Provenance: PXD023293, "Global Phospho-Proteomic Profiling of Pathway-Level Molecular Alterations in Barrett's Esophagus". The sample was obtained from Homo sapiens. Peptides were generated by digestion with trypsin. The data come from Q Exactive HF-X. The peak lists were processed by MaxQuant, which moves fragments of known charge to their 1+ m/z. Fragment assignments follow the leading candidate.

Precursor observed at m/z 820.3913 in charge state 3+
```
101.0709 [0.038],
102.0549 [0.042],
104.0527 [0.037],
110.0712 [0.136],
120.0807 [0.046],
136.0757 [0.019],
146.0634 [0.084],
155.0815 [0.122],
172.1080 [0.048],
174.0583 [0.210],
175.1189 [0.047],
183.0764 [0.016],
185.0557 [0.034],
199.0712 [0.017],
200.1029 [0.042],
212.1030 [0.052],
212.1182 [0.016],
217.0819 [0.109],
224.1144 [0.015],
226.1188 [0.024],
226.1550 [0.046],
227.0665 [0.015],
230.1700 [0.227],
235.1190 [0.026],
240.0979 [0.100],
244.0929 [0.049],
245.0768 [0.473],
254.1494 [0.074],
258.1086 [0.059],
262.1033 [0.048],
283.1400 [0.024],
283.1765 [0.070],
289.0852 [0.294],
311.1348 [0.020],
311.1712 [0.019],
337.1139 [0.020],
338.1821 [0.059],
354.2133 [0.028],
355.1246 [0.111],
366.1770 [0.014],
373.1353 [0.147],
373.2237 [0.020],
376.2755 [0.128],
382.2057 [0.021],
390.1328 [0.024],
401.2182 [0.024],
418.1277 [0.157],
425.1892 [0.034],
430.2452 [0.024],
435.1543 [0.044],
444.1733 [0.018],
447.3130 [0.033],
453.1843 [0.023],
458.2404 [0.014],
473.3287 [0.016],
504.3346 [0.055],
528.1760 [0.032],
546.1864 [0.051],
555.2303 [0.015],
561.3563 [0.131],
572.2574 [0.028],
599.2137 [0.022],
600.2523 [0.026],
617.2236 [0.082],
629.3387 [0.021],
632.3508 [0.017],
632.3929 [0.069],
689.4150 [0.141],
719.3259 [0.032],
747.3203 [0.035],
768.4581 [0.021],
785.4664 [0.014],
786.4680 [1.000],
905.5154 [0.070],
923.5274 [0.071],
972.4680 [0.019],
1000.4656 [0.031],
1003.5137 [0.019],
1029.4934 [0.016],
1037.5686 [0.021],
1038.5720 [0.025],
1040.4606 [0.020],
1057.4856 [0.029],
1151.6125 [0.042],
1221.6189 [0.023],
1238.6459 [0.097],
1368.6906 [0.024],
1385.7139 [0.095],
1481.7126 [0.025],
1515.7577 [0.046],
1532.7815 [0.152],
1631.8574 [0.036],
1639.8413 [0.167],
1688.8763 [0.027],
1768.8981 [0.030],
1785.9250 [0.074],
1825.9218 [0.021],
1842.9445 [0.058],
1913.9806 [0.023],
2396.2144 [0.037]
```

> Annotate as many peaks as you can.
y1 +K(tmt) at 376.2755 | y2 +A at 447.3130 | y3 +G at 504.3346 | y4 +G at 561.3563 | y5 +A at 632.3929 | y6 +G at 689.4150 | y7 +P at 786.4680 | y8 +H at 923.5274 | y9 +N at 1037.5686 | y10 +N at 1151.6125 | y11 +S at 1238.6459 | y12 +F at 1385.7139 | y13 +F at 1532.7815 | y14 +V at 1631.8574 | y15 +G at 1688.8763 | y16 +P at 1785.9250 | y17 +G at 1842.9445 | y18 +A at 1913.9806 | b1 +(ac)-M at 174.0583 | b2 +D at 289.0852 | b3 +E at 418.1277 | b4 +Q at 546.1864 | b5 +A at 617.2236 | y11-NH3 at 1221.6189 | y12-NH3 at 1368.6906 | y13-NH3 at 1515.7577 | y16-NH3 at 1768.8981 | y17-NH3 at 1825.9218 | b4-H2O at 528.1760 | b5-H2O at 599.2137 | a1 at 146.0634 | a3 at 390.1328 | int. GP at 155.0815 | int. QA-CO at 172.1080 | int. QA at 200.1029 | int. GPG at 212.1030 | int. DE-CO at 217.0819 | int. AGP at 226.1188 | int. DE-H2O at 227.0665 | int. HP at 235.1190 | int. EQ-H2O at 240.0979 | int. DE at 245.0768 | int. PGV at 254.1494 | int. EQ at 258.1086 | int. AGPG at 283.1400 | int. GPGV at 311.1712 | int. DEQ-H2O at 355.1246 | int. DEQ at 373.1353 | int. PGVF at 401.2182 | int. DEQA at 444.1733 | int. SNNH at 453.1843 | immonium Q at 101.0709 | immonium E at 102.0549 | immonium M at 104.0527 | immonium H at 110.0712 | immonium F at 120.0807 | whole tag at 230.1700 | y9 iso1 at 1038.5720

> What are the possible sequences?
* (ac)-MDEQAGPGVFFSNNHPGAGGAK(tmt) (prob. 99%)

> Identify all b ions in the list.
b1, b2, b3, b4 and b5.

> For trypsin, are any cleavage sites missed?
There are none.

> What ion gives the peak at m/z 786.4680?
It is y7 at m/z 786.4680: the last 7 residues (PGAGGAK), charge 1+.

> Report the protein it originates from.
Striatin (STRN, O43815), residues 1 to 22.